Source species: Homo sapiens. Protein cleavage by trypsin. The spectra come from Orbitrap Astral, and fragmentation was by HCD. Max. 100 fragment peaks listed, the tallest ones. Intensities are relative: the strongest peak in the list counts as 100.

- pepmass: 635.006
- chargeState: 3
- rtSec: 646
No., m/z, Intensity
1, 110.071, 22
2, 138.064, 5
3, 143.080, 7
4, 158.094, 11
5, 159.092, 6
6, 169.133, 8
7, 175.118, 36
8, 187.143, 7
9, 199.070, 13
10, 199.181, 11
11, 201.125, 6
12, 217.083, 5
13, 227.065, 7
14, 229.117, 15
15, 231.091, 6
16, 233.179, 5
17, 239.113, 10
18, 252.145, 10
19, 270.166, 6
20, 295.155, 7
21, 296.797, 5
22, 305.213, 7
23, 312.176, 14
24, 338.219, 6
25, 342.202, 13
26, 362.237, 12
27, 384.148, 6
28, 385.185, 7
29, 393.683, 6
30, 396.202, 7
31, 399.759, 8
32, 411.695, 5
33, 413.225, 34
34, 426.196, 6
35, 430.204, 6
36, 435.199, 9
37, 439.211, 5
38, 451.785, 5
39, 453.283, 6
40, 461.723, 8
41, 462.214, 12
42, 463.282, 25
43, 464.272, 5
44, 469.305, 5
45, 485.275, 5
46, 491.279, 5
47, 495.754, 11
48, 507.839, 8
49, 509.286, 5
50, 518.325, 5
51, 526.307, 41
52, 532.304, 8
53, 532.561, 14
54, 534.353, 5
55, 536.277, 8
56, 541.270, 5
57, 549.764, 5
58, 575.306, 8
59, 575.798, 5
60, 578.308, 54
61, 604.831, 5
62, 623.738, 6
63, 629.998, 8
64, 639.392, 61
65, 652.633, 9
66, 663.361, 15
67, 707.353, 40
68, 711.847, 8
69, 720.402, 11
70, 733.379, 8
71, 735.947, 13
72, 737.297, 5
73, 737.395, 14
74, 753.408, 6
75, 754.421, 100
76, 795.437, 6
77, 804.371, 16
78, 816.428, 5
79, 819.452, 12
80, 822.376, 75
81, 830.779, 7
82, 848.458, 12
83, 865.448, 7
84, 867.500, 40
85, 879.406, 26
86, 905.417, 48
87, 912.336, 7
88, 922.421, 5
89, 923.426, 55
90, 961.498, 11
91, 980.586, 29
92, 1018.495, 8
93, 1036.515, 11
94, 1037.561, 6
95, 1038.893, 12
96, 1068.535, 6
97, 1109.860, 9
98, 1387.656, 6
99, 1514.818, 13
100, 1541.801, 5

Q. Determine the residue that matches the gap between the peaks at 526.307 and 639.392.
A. Difference 113.085, in line with leucine or isoleucine (L/I) (residue mass 113.084).

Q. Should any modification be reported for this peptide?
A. Yes. Modification(s): a TMTpro tag on the N-terminus.

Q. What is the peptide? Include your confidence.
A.
1) [+304.2071]-GTDEDTIIDIITHR 0.99

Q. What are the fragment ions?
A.
* 110.071 = imm(H)
* 158.094 = y1-NH3
* 175.118 = y1
* 199.070 = TD-H2O internal
* 201.125 = ID-CO internal
* 217.083 = TD internal
* 229.117 = ID internal
* 239.113 = TH internal
* 295.155 = y2-NH3
* 305.213 = cleaved tag
* 312.176 = y2
* 342.202 = IID internal
* 362.237 = b1
* 396.202 = y3-NH3
* 413.225 = y3
* 463.282 = b2
* 509.286 = y4-NH3
* 526.307 = y4
* 578.308 = b3
* 639.392 = y5
* 663.361 = y11++
* 707.353 = b4
* 737.395 = y6-NH3
* 754.421 = y6
* 804.371 = b5-H2O
* 822.376 = b5
* 867.500 = y7
* 905.417 = b6-H2O
* 923.426 = b6
* 980.586 = y8
* 1018.495 = b7-H2O
* 1036.515 = b7

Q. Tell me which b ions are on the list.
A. b1, b2, b3, b4, b5, b6 and b7.

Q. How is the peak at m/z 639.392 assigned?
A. The peak at m/z 639.392 belongs to y5, i.e. the last 5 residues (IITHR), charge 1+.

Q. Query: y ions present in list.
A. y1, y2, y3, y4, y5, y6, y7, y8 and y11.